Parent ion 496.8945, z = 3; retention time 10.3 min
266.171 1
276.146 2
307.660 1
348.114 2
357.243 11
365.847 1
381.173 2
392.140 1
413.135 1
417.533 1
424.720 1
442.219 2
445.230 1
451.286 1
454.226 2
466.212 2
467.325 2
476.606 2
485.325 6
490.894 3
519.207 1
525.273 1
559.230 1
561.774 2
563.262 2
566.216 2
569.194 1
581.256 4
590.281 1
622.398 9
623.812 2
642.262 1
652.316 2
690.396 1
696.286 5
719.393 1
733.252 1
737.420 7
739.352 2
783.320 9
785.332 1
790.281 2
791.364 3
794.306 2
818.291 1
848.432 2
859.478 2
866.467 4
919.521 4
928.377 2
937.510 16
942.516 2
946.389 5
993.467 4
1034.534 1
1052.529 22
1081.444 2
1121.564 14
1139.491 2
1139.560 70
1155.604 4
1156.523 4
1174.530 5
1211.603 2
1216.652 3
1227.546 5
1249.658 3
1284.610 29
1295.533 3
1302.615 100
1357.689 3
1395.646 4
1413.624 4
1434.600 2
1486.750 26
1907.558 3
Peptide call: GEYSDAEDHKPLK (prob. 0.99)
PTMs: none | Calculated monoisotopic mass: 1487.6892 Da | Error: -18.5 ppm | Share of listed intensity explained: 64% | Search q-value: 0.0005 | Observed mass: 1487.662 Da
Fragment assignments: 357.243 -> y3, 467.325 -> y4-18, 490.894 -> prec-18^3+, 561.774 -> y10-17^2+, 622.398 -> y5, 737.420 -> y6, 866.467 -> y7, 937.510 -> y8, 1034.534 -> y9-18, 1052.529 -> y9, 1121.564 -> y10-18, 1139.560 -> y10, 1284.610 -> y11-18, 1302.615 -> y11, 1413.624 -> y12-18

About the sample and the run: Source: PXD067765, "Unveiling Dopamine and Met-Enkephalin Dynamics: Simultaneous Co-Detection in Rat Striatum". The sample originates from Rattus norvegicus. Fast-scan cyclic voltammetry at carbon microelectrodes was used to co-detect dopamine and met-enkephalin release in rat striatal slices under electrical stimulation of varying parameters. Peptides released from slices were captured on C18 microbeads and analysed by mass spectrometry to validate the enkephalin signals. Sample details: material: striatal slice releasate; extract: C18 microbead capture. Undigested sample; no protease applied. These spectra were measured on timsTOF Pro 2.